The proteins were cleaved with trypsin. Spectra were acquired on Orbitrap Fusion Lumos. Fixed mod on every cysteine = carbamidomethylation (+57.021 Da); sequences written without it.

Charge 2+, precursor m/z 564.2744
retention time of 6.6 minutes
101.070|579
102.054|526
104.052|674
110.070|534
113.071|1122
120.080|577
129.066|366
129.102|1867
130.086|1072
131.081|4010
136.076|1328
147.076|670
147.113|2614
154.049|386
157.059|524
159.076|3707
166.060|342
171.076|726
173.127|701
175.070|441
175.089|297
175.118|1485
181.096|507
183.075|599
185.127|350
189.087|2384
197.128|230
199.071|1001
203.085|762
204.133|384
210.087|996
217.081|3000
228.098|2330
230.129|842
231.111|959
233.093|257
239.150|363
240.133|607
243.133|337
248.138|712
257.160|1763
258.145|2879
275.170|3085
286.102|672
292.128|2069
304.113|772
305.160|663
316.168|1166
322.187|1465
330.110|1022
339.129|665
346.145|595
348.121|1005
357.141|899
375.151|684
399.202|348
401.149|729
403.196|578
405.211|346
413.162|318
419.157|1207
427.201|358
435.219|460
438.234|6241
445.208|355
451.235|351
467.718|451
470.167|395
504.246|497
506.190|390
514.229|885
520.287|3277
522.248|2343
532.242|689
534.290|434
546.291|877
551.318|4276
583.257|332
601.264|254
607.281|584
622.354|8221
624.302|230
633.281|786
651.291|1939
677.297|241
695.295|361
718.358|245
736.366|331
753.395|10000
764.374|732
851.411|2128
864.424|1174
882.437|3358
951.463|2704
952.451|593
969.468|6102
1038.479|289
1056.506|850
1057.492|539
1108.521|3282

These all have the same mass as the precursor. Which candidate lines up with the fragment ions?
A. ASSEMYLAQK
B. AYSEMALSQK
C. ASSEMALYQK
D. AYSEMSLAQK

Answer: C, ASSEMALYQK.

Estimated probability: 0.99
Peak identities:
- 101.070: immonium Q
- 102.054: immonium E
- 104.052: immonium M
- 129.102: y1-H2O
- 130.086: y1-NH3
- 131.081: a2
- 136.076: immonium Y
- 147.076: int(SS-CO)
- 147.113: y1
- 157.059: int(SS-H2O)
- 159.076: b2
- 175.070: int(SS)
- 175.089: int(MA-CO)
- 185.127: int(AL)
- 189.087: int(SE-CO)
- 199.071: int(SE-H2O)
- 203.085: int(MA)
- 217.081: int(SE)
- 228.098: b3-H2O
- 257.160: y2-H2O
- 258.145: y2-NH3
- 275.170: y2
- 286.102: int(SSE-H2O)
- 292.128: int(YQ)
- 304.113: int(SSE)
- 316.168: int(MAL)
- 330.110: int(SEM-H2O)
- 348.121: int(SEM)
- 357.141: b4-H2O
- 375.151: b4
- 405.211: int(LYQ)
- 419.157: int(SEMA)
- 438.234: y3
- 445.208: int(EMAL)
- 506.190: b5
- 534.290: y4-NH3
- 551.318: y4
- 622.354: y5
- 736.366: y6-NH3
- 753.395: y6
- 864.424: y7-H2O
- 882.437: y7
- 951.463: y8-H2O
- 952.451: y8-NH3
- 969.468: y8
- 1056.506: y9